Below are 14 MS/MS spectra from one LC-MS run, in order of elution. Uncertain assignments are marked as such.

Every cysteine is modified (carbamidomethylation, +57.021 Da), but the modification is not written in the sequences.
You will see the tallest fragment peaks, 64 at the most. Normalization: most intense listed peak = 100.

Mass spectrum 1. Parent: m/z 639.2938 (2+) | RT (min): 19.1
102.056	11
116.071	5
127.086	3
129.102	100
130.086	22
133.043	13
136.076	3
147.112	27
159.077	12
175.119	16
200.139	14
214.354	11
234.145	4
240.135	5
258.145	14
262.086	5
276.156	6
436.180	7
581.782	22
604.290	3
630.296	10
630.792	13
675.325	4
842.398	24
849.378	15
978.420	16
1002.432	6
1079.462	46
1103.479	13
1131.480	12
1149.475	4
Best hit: unknown

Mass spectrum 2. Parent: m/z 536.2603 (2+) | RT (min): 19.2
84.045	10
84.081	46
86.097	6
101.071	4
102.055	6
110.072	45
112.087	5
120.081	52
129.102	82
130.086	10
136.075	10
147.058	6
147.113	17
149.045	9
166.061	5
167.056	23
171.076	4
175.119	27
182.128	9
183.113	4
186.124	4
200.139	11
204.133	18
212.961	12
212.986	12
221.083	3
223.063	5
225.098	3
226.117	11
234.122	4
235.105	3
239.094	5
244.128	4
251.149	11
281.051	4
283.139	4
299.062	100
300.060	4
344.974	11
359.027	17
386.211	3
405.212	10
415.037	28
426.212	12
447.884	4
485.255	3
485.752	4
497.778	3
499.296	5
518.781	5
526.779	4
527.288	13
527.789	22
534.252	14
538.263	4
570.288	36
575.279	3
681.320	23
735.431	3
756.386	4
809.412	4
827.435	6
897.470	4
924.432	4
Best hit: FDKFSNEGK (95%)
Mods: none; Molecular formula: C48H70N12O16; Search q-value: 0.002; Protein's organism: Dreissena polymorpha
Peak labels:
84.045	10	immonium E-18
84.081	46	immonium K-17
86.097	6	unknown
101.071	4	unknown
102.055	6	immonium E
110.072	45	unknown
112.087	5	unknown
120.081	52	immonium F
129.102	82	y1-18
130.086	10	y1-17
136.075	10	unknown
147.058	6	unknown
147.113	17	y1
149.045	9	unknown
166.061	5	unknown
167.056	23	unknown
171.076	4	unknown
175.119	27	unknown
182.128	9	unknown
183.113	4	unknown
186.124	4	y2-18
200.139	11	unknown
204.133	18	y2
212.961	12	unknown
212.986	12	unknown
221.083	3	unknown
223.063	5	unknown
225.098	3	unknown
226.117	11	unknown
234.122	4	unknown
235.105	3	a2
239.094	5	unknown
244.128	4	unknown
251.149	11	unknown
281.051	4	unknown
283.139	4	unknown
299.062	100	unknown
300.060	4	unknown
344.974	11	unknown
359.027	17	unknown
386.211	3	unknown
405.212	10	y7^2+
415.037	28	unknown
426.212	12	unknown
447.884	4	unknown
485.255	3	unknown
485.752	4	unknown
497.778	3	unknown
499.296	5	unknown
518.781	5	unknown
526.779	4	unknown
527.288	13	unknown
527.789	22	unknown
534.252	14	y5
538.263	4	b4
570.288	36	unknown
575.279	3	unknown
681.320	23	y6
735.431	3	unknown
756.386	4	unknown
809.412	4	y7
827.435	6	unknown
897.470	4	unknown
924.432	4	y8

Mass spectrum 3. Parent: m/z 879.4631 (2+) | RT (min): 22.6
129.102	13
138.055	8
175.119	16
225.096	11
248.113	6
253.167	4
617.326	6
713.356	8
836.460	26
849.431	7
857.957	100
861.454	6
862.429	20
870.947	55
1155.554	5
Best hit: unknown

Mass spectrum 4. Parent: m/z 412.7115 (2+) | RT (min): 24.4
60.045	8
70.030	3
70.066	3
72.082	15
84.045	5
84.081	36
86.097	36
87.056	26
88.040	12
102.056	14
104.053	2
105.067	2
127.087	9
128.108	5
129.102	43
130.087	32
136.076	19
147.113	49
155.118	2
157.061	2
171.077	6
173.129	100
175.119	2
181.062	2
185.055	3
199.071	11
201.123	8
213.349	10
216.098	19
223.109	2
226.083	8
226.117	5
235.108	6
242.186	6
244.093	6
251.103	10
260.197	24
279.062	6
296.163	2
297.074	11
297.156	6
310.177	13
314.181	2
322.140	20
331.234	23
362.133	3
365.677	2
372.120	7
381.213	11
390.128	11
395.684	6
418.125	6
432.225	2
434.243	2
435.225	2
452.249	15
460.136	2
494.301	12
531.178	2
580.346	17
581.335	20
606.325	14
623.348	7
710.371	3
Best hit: NESYALK (95%)
Mods: none; Molecular formula: C36H57N9O13; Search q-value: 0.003; Protein's organism: Dreissena polymorpha
Peak labels:
60.045	8	immonium S
70.030	3	unknown
70.066	3	unknown
72.082	15	unknown
84.045	5	immonium E-18
84.081	36	immonium K-17
86.097	36	immonium L/I
87.056	26	a1
88.040	12	unknown
102.056	14	immonium E
104.053	2	unknown
105.067	2	unknown
127.087	9	unknown
128.108	5	unknown
129.102	43	y1-18
130.087	32	y1-17
136.076	19	immonium Y
147.113	49	y1
155.118	2	unknown
157.061	2	unknown
171.077	6	unknown
173.129	100	unknown
175.119	2	unknown
181.062	2	unknown
185.055	3	unknown
199.071	11	unknown
201.123	8	unknown
213.349	10	unknown
216.098	19	a2
223.109	2	unknown
226.083	8	b2-18
226.117	5	unknown
235.108	6	unknown
242.186	6	y2-18
244.093	6	b2
251.103	10	unknown
260.197	24	y2
279.062	6	unknown
296.163	2	unknown
297.074	11	unknown
297.156	6	unknown
310.177	13	unknown
314.181	2	unknown
322.140	20	internal SYA
331.234	23	y3
362.133	3	unknown
365.677	2	unknown
372.120	7	unknown
381.213	11	unknown
390.128	11	unknown
395.684	6	unknown
418.125	6	unknown
432.225	2	unknown
434.243	2	unknown
435.225	2	internal SYAL
452.249	15	unknown
460.136	2	unknown
494.301	12	y4
531.178	2	unknown
580.346	17	unknown
581.335	20	y5
606.325	14	unknown
623.348	7	unknown
710.371	3	y6

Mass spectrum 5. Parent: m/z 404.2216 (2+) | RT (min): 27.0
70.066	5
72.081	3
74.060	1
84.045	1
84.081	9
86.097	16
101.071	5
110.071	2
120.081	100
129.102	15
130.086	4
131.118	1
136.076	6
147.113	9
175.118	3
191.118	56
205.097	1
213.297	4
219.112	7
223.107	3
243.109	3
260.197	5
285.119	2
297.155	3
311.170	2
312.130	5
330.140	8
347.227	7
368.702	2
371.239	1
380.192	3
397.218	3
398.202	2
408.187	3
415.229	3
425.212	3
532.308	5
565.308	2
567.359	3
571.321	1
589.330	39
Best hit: not identified

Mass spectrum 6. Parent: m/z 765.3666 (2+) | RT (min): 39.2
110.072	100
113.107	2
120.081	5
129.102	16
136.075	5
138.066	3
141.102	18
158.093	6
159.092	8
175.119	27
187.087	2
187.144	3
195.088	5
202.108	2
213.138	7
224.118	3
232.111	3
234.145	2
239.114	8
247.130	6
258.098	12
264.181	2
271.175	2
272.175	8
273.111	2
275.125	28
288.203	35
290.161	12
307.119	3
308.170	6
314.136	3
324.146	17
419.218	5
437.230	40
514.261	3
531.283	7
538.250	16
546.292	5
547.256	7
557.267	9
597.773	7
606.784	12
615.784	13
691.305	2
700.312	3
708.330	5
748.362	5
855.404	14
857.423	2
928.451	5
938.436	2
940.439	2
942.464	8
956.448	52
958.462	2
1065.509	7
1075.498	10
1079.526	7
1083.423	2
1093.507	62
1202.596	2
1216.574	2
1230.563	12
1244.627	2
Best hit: unidentified

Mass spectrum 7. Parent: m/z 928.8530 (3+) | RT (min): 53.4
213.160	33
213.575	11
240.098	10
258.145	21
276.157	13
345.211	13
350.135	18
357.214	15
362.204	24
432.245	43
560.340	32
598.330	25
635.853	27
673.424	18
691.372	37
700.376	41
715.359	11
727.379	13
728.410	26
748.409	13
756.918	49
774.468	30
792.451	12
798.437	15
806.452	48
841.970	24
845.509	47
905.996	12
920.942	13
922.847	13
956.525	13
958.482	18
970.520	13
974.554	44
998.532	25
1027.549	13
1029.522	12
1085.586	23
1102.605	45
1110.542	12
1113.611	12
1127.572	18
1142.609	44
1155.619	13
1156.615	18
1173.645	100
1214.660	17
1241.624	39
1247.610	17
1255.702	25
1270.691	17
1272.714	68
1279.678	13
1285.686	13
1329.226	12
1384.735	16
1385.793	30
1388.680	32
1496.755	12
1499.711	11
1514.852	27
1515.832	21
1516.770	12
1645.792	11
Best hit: not identified

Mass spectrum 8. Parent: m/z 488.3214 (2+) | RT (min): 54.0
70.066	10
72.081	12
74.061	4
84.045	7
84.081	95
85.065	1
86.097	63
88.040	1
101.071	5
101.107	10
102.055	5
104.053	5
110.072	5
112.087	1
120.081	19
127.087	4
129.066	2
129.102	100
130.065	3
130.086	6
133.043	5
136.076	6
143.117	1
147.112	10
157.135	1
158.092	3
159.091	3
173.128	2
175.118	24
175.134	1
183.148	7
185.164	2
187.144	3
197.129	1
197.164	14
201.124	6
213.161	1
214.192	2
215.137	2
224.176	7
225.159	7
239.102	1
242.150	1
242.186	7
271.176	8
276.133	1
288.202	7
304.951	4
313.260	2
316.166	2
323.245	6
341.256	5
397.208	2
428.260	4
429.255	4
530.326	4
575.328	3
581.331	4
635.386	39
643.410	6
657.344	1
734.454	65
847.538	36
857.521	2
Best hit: KLVFSIIR (85%)
Mods: none; Molecular formula: C47H82N12O10; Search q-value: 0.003; Protein's organism: Dreissena polymorpha
Peak labels:
70.066	10	unknown
72.081	12	immonium V
74.061	4	unknown
84.045	7	unknown
84.081	95	immonium K-17
85.065	1	unknown
86.097	63	immonium L/I
88.040	1	unknown
101.071	5	unknown
101.107	10	a1
102.055	5	unknown
104.053	5	unknown
110.072	5	unknown
112.087	1	immonium R-17
120.081	19	immonium F
127.087	4	unknown
129.066	2	unknown
129.102	100	unknown
130.065	3	unknown
130.086	6	unknown
133.043	5	unknown
136.076	6	unknown
143.117	1	unknown
147.112	10	unknown
157.135	1	unknown
158.092	3	y1-17
159.091	3	unknown
173.128	2	internal SI-28
175.118	24	y1
175.134	1	unknown
183.148	7	unknown
185.164	2	internal LV-28
187.144	3	unknown
197.129	1	unknown
197.164	14	unknown
201.124	6	internal SI
213.161	1	internal LV
214.192	2	a2
215.137	2	unknown
224.176	7	b2-18
225.159	7	b2-17
239.102	1	unknown
242.150	1	unknown
242.186	7	b2
271.176	8	y2-17
276.133	1	unknown
288.202	7	y2
304.951	4	unknown
313.260	2	a3
316.166	2	unknown
323.245	6	b3-18
341.256	5	b3
397.208	2	unknown
428.260	4	unknown
429.255	4	unknown
530.326	4	unknown
575.328	3	unknown
581.331	4	unknown
635.386	39	y5
643.410	6	unknown
657.344	1	unknown
734.454	65	y6
847.538	36	y7
857.521	2	unknown

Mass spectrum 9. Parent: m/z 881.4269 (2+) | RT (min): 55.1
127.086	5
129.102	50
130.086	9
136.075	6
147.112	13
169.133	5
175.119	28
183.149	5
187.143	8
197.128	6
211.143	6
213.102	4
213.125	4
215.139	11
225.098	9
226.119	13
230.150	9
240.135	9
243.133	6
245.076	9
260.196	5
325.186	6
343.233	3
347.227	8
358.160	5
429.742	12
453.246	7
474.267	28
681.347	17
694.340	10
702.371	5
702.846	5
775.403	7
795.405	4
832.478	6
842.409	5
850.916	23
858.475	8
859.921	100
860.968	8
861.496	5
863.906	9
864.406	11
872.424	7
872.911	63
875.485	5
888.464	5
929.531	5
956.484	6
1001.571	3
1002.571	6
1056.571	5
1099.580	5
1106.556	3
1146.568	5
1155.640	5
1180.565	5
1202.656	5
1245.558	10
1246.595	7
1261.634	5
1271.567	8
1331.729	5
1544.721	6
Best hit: unidentified

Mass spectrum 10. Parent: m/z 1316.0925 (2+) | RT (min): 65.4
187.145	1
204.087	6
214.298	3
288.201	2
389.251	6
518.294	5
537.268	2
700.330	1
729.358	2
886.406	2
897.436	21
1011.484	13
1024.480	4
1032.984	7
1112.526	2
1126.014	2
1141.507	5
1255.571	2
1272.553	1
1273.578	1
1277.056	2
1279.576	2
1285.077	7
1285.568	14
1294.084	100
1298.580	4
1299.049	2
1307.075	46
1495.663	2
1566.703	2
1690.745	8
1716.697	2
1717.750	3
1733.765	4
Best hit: unidentified

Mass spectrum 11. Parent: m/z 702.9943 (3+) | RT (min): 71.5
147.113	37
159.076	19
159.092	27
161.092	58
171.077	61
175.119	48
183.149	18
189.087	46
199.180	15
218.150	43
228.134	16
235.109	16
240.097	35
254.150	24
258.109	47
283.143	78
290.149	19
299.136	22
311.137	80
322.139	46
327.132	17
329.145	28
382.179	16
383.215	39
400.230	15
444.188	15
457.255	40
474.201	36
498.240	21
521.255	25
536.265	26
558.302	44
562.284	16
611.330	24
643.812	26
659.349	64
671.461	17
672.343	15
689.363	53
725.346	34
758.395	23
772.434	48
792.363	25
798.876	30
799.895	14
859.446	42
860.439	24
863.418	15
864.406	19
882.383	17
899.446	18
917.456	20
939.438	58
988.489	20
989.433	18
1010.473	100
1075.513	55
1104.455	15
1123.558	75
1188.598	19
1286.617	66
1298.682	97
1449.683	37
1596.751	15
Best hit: no confident match

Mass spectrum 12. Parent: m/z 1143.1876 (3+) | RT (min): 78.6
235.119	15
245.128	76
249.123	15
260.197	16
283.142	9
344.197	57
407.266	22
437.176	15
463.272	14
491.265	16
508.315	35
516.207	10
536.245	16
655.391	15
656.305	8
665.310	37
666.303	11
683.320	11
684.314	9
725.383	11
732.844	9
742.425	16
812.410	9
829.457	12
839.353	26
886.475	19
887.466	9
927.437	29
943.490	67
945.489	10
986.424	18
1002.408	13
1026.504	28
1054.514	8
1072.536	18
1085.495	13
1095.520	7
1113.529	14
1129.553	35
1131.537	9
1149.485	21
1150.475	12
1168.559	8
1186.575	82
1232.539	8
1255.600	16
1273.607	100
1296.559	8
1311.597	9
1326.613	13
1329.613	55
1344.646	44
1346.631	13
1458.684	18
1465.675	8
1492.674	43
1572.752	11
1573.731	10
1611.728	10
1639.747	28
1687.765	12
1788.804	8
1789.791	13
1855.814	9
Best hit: unassigned

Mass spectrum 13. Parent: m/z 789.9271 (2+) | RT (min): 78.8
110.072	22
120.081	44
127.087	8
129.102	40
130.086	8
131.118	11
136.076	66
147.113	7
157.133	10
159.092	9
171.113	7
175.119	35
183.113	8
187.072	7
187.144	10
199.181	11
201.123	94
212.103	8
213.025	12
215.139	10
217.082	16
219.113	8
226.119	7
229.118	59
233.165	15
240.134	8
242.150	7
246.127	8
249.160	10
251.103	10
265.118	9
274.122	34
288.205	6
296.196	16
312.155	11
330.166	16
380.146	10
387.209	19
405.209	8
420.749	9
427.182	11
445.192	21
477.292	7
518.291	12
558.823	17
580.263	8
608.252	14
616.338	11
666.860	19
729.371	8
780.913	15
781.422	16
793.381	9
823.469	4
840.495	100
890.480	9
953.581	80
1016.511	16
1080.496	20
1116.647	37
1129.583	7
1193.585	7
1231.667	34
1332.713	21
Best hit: no peptide assigned

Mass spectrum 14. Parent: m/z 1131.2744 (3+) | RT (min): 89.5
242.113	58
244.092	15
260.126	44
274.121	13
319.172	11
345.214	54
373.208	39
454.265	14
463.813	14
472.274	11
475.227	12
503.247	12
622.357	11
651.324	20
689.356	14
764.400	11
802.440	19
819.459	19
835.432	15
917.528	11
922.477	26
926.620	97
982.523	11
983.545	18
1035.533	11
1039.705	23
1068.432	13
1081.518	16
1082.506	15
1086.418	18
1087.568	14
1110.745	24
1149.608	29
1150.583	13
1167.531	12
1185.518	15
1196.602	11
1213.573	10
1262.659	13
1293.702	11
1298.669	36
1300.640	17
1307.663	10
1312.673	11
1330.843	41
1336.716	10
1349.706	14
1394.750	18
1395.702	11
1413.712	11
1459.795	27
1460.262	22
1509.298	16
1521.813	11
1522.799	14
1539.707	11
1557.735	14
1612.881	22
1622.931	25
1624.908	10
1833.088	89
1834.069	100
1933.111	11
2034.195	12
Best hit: no reliable match

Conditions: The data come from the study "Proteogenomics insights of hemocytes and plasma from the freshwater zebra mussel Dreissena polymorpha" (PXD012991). The sample under study is from Dreissena polymorpha. Protease: trypsin. The instrument in this experiment was Q Exactive.